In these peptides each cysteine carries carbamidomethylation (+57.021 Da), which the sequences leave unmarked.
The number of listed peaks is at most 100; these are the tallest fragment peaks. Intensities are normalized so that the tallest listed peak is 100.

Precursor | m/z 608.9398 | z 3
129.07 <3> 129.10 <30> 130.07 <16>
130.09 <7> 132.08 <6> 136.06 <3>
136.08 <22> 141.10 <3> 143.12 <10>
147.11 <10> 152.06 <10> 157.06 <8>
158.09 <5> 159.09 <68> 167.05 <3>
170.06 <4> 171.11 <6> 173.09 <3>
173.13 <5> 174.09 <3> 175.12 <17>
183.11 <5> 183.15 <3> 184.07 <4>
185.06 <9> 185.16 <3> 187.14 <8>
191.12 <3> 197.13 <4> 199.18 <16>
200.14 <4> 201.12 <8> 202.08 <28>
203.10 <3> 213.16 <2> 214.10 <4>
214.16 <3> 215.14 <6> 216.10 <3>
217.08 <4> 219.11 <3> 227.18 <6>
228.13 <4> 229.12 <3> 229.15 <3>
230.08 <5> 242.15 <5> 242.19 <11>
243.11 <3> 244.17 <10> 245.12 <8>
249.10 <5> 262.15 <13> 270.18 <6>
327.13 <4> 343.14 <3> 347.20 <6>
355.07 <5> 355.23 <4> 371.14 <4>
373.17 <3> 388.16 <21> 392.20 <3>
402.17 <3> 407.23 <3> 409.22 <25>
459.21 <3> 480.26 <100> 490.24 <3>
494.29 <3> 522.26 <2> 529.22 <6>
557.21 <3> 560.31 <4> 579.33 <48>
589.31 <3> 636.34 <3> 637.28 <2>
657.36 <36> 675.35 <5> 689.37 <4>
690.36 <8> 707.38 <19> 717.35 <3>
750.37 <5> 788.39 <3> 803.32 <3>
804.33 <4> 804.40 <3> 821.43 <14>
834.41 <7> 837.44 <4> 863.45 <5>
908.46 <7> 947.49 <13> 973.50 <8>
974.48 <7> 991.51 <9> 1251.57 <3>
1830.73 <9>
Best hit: SNWWDNNSNQVAFSR - 99%
Elemental formula: C79H109N25O26 | Monoisotopic mass: 1823.7976 Da | Precursor error: +0.0 ppm | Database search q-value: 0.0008 | Neutral mass: 1823.798 Da | Cleavage: one end was not made by the enzyme | Residues whose order the peaks leave open: S1-N2, D5-N7
Peak assignments:
internal VA-CO 143.12
y1-NH3 158.09
imm. W 159.09
internal VA 171.11
a2 174.09
y1 175.12
b2-H2O 184.07
b2-NH3 185.06
internal AF-CO 191.12
internal QV-CO 200.14
b2 202.08
internal AF 219.11
internal QV 228.13
internal DN 230.08
internal NQ 243.11
y2-NH3 245.12
y2 262.15
b3-NH3 371.14
internal WW 373.17
b3 388.16
y3-NH3 392.20
y3 409.22
y4 480.26
b4-NH3 557.21
y5 579.33
y6-H2O 689.37
y6-NH3 690.36
y6 707.38
y7-NH3 804.40
y7 821.43
y8 908.46
y11 1251.57

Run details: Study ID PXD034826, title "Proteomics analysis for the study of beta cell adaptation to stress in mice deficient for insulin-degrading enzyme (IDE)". Source organism: Mus musculus. Recorded for this sample: strain: NOD; material: pancreatic islets. Protein cleavage by trypsin. Acquisition was done on timsTOF. Fragments with a clear isotope pattern were recalculated as singly charged ions.